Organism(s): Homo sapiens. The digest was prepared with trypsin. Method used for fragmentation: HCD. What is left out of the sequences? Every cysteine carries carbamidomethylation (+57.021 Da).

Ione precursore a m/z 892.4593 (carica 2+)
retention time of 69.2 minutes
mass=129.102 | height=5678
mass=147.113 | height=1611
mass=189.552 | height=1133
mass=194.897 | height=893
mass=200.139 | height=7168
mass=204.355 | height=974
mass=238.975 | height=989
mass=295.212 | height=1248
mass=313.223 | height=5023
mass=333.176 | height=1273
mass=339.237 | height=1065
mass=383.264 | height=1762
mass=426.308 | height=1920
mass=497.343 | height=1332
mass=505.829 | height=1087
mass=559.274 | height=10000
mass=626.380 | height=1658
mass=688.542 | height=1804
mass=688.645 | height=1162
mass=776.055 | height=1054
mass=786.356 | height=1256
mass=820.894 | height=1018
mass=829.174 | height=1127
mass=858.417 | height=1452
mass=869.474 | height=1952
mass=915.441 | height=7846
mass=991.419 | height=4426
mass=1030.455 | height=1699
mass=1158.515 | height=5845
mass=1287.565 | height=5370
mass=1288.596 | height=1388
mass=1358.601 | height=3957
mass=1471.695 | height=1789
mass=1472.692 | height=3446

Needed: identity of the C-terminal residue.
K, that is, lysine.

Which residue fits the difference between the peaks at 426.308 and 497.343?
Observed 71.035, residue mass 71.037, matched to alanine (A).

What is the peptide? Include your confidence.
1. AKIIAEGAN[+0.9840]GPTTPEADK (prob. 0.99)

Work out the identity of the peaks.
y1 (147.113), y3 (333.176), y5 (559.274), y8 (858.417), y9 (915.441), y10 (1030.455), y12 (1158.515), y13 (1287.565), y14 (1358.601), y15 (1471.695), b2 (200.139), b3 (313.223), b4 (426.308), b5 (497.343), b6 (626.380), b9 (869.474), y1-H2O (129.102), b3-H2O (295.212)

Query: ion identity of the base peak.
m/z 559.274 is assigned as y5, that is, the last 5 residues (PEADK), charge 1+.

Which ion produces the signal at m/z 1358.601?
What appears at m/z 1358.601 is y14, namely the last 14 residues (AEGANGPTTPEADK), charge 1+.